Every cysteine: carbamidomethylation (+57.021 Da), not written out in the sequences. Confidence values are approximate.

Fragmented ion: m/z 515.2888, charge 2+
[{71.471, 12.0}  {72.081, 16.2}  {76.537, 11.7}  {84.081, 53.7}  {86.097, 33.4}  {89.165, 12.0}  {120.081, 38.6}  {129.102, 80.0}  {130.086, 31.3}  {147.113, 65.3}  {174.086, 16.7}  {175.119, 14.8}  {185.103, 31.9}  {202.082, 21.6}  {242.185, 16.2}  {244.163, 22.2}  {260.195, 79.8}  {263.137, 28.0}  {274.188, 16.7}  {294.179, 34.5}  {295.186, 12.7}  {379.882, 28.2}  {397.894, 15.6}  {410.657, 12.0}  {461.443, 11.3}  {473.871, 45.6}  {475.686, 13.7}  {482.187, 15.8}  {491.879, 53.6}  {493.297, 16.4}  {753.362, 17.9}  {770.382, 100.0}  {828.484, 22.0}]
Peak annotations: y1 +K at 147.113, y2 +L at 260.195, y7 at 828.484, b2 +NS at 202.082, b7 at 770.382, y1-H2O at 129.102, y1-NH3 at 130.086, y2-H2O at 242.185, b7-NH3 at 753.362, a2 at 174.086, K-NH3 immonium at 84.081, L/I immonium at 86.097
ID: NSSIRPDLK [90%]
Mods: none; Error: +1.5 ppm; Explained intensity: 54%; Backbone bonds with an ion: 3 of 8; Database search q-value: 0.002; Measured neutral mass: 1028.563 Da

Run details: Organism(s): Bacillus atrophaeus ATCC 9372. Sample conditions: strain: ATCC 9372; material: spores; extract: SDS-PAGE single band, trypsin digest. Proteins were digested with trypsin. Spectra from Q Exactive HF.